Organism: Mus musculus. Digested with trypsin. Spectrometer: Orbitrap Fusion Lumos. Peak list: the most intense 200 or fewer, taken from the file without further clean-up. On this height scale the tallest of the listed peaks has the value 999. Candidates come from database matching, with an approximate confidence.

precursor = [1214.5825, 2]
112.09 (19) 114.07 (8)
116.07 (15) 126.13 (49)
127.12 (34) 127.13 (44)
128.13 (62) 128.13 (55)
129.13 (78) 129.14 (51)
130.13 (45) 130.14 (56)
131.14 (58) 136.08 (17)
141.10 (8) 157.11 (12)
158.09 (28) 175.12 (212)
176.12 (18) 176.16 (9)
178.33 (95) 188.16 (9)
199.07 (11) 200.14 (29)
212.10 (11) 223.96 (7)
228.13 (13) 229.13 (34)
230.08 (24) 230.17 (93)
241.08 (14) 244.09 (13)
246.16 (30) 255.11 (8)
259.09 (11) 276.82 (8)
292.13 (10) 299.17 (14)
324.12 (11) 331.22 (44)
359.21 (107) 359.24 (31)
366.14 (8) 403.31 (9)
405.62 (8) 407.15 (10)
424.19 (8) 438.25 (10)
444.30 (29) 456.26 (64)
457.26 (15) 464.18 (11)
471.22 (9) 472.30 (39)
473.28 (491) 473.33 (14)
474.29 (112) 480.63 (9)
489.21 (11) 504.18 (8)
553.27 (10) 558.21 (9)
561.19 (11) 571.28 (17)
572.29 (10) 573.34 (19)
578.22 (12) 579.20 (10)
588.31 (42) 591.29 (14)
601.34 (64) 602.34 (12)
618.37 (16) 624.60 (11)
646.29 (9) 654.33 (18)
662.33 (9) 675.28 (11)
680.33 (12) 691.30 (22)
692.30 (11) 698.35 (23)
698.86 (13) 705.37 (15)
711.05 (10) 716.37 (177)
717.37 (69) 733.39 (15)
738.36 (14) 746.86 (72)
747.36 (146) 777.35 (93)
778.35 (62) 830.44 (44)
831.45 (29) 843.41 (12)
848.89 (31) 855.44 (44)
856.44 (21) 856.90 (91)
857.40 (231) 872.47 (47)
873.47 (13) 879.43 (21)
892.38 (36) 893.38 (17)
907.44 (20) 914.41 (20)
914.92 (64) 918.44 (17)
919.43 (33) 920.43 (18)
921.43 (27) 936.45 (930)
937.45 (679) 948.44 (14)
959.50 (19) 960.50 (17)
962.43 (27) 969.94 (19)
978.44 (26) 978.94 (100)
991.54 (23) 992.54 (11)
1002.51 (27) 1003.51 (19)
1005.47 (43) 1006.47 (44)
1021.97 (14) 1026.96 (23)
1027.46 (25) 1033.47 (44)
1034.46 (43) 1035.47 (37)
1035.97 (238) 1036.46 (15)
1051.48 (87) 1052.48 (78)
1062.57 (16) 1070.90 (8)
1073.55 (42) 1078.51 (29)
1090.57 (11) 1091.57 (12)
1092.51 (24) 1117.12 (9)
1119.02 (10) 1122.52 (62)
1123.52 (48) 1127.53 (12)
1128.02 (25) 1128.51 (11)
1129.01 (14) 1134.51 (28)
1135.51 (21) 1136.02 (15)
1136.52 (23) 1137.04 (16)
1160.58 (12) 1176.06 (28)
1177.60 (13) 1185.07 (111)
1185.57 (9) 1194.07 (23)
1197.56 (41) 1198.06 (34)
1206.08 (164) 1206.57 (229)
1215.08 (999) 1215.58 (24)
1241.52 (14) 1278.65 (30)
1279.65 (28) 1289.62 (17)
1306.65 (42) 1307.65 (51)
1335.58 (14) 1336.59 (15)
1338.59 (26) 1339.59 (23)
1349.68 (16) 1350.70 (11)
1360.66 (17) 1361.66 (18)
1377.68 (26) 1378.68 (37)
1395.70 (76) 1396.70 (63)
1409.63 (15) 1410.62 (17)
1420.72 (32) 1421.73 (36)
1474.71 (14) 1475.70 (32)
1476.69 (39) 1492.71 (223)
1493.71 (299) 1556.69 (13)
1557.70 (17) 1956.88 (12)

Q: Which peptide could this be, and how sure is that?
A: [TMT6plex]-ELEDRFASEAN[Deamidated]GYQDNIAR [99%]

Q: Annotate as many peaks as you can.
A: 936.45 y8, 937.45 y8+i, 473.28 y4, 1493.71 b11+i, 1206.57 parent-NH3^2+i, 1492.71 b11, 175.12 y1, 716.37 b4, 1206.08 parent-NH3^2, 474.29 y4+i, 359.21 b1, 978.94 y17^2, 230.17 intact tag, 856.90 b13^2, 1051.48 y9, 1052.48 y9+i, 129.13 tag reporter, 746.86 b11^2, 717.37 b4+i, 601.34 b3, 456.26 y4-NH3, 1122.52 y10, 128.13 tag reporter, 131.14 tag reporter, 130.14 tag reporter, 128.13 tag reporter, 129.14 tag reporter, 1307.65 b9+i, 126.13 tag reporter, 1123.52 y10+i, 872.47 b5, 130.13 tag reporter, 855.44 b5-NH3, 127.13 tag reporter, 1033.47 y9-H2O, 331.22 a1, 588.31 y5, 1073.55 b7-NH3, 1306.65 b9, 472.30 b2, 1378.68 b10+i, 127.12 tag reporter, 229.13 y2-NH3, 919.43 y8-NH3, 359.24 y3, 246.16 y2, 1278.65 a9, 200.14 internal NI-CO, 444.30 a2, 158.09 y1-NH3, 1279.65 a9+i, 1002.51 b6-NH3, 1377.68 b10, 978.44 b15^2, 1338.59 y12, 1128.02 b18^2+i, 230.08 internal DN, 1339.59 y12+i, 698.35 b4-H2O, 879.43 y7, 856.44 b5-NH3+i, 914.41 y16^2, 112.09 R-NH3 immonium, 969.94 b15-NH3^2, 1003.51 b6-NH3+i, 573.34 a3, 920.43 y8-NH3+i, 176.12 y1+i, 1361.66 b10-NH3+i, 136.08 Y immonium, 571.28 y5-NH3, 1289.62 b9-NH3, 1360.66 b10-NH3, 918.44 y8-H2O, 1410.62 y13+i, 1557.70 y14+i, 1349.68 a10, 1062.57 a7, 1409.63 y13, 457.26 y4-NH3+i, 299.17 internal NIA, 1474.71 b11-H2O, 1556.69 y14, 228.13 internal NI, 873.47 b5+i, 1177.60 b8, 244.09 internal QD, 680.33 b10-H2O^2, 1160.58 b8-NH3, 1091.57 b7+i, 157.11 y1-H2O, 602.34 b3+i, 1956.88 y17, 1127.53 b18^2, 1350.70 a10+i, 1090.57 b7, 464.18 internal N[Deamidated]GYQ, 1119.02 b18-NH3^2, 407.15 internal YQD, 292.13 internal YQ, 572.29 y5-NH3+i, 471.22 internal QDNI

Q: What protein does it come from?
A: Desmin (Des, P31001), residues 350 to 368.